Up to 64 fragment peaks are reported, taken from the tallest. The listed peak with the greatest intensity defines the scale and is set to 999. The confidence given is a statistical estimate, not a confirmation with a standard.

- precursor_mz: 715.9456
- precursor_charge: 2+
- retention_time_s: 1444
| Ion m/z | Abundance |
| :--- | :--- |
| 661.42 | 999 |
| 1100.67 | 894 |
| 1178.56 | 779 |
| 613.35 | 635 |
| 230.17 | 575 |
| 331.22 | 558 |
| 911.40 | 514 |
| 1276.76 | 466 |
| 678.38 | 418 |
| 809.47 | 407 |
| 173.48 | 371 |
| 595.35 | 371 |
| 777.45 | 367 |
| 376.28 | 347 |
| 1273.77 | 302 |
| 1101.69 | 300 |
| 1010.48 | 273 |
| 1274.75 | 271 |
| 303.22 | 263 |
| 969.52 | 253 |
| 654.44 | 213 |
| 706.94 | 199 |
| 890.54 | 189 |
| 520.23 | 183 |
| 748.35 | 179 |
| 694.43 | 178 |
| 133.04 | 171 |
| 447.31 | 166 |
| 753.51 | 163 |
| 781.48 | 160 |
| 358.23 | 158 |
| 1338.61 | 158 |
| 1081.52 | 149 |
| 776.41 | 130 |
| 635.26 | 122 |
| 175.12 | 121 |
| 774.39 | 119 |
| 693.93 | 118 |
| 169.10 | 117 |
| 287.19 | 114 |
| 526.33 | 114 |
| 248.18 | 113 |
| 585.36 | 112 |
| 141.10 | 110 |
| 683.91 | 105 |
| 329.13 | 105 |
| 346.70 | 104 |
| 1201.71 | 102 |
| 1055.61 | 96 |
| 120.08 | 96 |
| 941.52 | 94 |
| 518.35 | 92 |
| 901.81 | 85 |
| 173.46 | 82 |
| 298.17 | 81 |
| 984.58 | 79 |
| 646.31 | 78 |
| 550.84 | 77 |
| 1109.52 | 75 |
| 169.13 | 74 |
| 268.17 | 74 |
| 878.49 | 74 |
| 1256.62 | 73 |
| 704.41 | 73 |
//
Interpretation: (tmt)-TPLLVC(cam)AAK(tmt) [99%]
Mods: a TMT 6/10/11-plex tag on the N-terminus, carbamidomethylation on C6 and a TMT 6/10/11-plex tag on K9
Calculated monoisotopic mass: 1429.8733 Da
Matched intensity: 33%
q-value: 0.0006
Source protein: Uncharacterized protein (CHLRE_06g255050v5, A0A2K3DMB0)
Residues: 54-62
Organism: Chlamydomonas reinhardtii
Peak annotations:
y8 1100.67
tag ion 230.17
b1 331.22
y4 678.38
y5 777.45
y1 376.28
a1 303.22
b4 654.44
precursor-18(2+) 706.94
y6 890.54
C(cam) immonium 133.04
y2 447.31
b5 753.51
b8 1055.61
y3 518.35
b7 984.58
y8(2+) 550.84

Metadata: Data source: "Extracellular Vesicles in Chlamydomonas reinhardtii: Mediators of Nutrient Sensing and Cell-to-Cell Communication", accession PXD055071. This one is from Chlamydomonas reinhardtii. Protease for the digest: trypsin. Fragmentation: HCD; instrument: Orbitrap Fusion.